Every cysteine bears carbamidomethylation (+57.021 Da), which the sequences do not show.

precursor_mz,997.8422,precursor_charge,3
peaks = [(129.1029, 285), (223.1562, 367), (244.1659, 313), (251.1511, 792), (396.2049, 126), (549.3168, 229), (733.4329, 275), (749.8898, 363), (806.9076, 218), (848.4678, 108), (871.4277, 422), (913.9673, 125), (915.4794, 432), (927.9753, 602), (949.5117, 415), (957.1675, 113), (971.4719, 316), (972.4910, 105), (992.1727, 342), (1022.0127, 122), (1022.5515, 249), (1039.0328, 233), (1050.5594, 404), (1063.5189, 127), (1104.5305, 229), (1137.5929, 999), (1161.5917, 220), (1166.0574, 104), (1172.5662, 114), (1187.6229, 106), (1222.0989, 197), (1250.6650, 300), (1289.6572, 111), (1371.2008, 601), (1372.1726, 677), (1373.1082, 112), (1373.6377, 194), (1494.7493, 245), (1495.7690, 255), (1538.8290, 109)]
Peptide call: HLYKELMGPWNKDEISTTDAIFVQR (prob. 0.99)
Mods: none
Chemical formula: C135H207N35O40S
Calculated monoisotopic mass: 2990.4960 Da
Mass error: +2.9 ppm
From protein: Plasminogen activator inhibitor 1 (SERPINE1, P05121)
Location: 100-124
Organism: Homo sapiens
Precursor neutral mass: 2990.505 Da
Order not shown by the fragments: H1-L2, K4-L6, P9-K12, A20-I21, F22-R25
Fragment annotation: 1137.59 y10, 251.15 b2, 927.98 b15^2+, 1371.20 y23^2+, 915.48 b7, 871.43 b14^2+, 949.51 y8, 1050.56 y9, 223.16 a2, 992.17 parent-NH3^3+, 971.47 b16^2+, 1250.67 y11, 733.43 y6, 1494.75 y13, 1039.03 y18^2+, 549.32 y4, 1104.53 y19^2+, 806.91 b13^2+, 1222.10 b21^2+, 1063.52 b18-H2O^2+, 396.20 b3-H2O, 1022.01 b17^2+, 1289.66 y22^2+, 848.47 y7, 972.49 b8

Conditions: Organism of origin: Homo sapiens. Recorded for this sample: strain: MDA-MB-231 bone tropic 1833 subclone; material: conditioned medium (secretome); treatment: hypoxia (1% oxygen); time: 24 h; medium: serum-free DMEM; method: label-free. Peptides were generated by digestion with trypsin. Tandem mass spectra were obtained by HCD.